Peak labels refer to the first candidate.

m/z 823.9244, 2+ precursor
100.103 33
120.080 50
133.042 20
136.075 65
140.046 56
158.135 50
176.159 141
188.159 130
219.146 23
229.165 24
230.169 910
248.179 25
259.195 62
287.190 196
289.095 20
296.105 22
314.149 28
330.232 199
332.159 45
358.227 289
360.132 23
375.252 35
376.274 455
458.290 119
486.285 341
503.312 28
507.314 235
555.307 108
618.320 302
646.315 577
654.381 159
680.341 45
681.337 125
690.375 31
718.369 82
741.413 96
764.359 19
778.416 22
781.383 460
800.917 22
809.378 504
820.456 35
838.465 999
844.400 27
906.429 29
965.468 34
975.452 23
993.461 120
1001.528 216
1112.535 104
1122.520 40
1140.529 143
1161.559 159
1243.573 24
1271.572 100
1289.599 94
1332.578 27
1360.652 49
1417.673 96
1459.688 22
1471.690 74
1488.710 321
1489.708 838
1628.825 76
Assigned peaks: 838.465 y5, 230.169 intact tag, 646.315 b4, 809.378 b5, 781.383 a5, 376.274 y1, 486.285 b3, 618.320 a4, 358.227 b2, 507.314 y2, 1001.528 y6, 330.232 a2, 287.190 b1, 654.381 y3, 1161.559 y7, 1140.529 b8, 993.461 b7, 458.290 a3, 1112.535 a8, 1271.572 b9, 741.413 y4, 136.075 imm Y, 259.195 a1, 120.080 imm F, 1360.652 y9, 332.159 internal PSF, 1122.520 b8-H2O, 820.456 y5-H2O, 965.468 a7, 906.429 b6, 314.149 internal PSF-H2O, 1243.573 a9, 360.132 internal AQC[Carbamidomethyl], 975.452 b7-H2O, 133.042 imm C(cam), 289.095 internal QC[Carbamidomethyl]
Possible sequences: {"[TMT6plex]-GAQC[Carbamidomethyl]YPSFMK[TMT6plex]": 0.99}
Chemical formula: C68[13C]8H117N15[15N]2O19S2; Calculated mass: 1645.8362 Da; Matched intensity: 74%; Bond coverage: 9 of 9; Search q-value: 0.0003; Neutral mass: 1645.834 Da; Order not fixed by the main ion series: none

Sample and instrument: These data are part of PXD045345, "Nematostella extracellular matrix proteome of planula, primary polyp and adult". Species of origin: Nematostella vectensis. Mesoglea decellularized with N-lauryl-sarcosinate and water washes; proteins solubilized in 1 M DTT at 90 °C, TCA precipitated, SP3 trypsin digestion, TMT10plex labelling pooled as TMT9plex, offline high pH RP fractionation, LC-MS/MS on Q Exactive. Recorded for this sample: material: decellularized mesoglea (extracellular matrix). Digestion: trypsin. MS instrument: Q Exactive.